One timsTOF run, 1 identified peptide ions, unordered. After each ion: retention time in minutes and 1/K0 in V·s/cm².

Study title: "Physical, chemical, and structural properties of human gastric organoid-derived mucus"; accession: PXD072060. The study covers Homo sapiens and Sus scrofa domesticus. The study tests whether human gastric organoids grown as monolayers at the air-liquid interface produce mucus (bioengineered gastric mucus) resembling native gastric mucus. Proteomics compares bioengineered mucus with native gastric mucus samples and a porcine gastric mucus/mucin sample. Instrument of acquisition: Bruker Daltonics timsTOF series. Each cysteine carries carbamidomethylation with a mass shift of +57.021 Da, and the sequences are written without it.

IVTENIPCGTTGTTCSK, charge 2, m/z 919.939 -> 1/K0 1.032, RT 32.4 min